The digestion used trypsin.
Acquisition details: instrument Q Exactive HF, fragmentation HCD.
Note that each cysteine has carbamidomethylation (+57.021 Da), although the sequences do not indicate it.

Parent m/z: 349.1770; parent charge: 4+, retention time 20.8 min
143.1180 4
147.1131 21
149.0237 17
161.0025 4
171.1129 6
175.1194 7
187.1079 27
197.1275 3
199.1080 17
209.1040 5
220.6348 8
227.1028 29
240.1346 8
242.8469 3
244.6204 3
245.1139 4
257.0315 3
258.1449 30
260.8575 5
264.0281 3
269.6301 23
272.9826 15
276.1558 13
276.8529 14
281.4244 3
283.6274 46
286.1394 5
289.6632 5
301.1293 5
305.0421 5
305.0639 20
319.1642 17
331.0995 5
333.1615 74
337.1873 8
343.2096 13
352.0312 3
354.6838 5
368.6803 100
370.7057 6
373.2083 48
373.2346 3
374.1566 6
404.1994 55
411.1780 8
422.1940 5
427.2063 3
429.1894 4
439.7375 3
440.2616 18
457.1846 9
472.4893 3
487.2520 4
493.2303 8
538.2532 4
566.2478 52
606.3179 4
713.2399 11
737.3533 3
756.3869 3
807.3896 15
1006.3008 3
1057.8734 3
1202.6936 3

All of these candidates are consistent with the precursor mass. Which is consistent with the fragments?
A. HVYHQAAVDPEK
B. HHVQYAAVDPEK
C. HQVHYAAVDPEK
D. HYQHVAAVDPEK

D = HYQHVAAVDPEK. Matched b and y ion counts: 9 for A, 9 for B, 9 for C and 13 for D.

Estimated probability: 0.99
Ion assignments:
m/z 143.1180: int VA-28
m/z 147.1131: y1
m/z 171.1129: int VA
m/z 187.1079: y3(2+)
m/z 199.1080: int PE-28
m/z 227.1028: int PE
m/z 244.6204: y4(2+)
m/z 258.1449: y2-18
m/z 276.1558: y2
m/z 283.6274: b4(2+)
m/z 286.1394: int AVD
m/z 301.1293: b2
m/z 333.1615: b5(2+)
m/z 368.6803: b6(2+)
m/z 373.2083: y3
m/z 404.1994: b7(2+)
m/z 411.1780: b3-18
m/z 429.1894: b3
m/z 538.2532: a4
m/z 566.2478: b4
m/z 807.3896: b7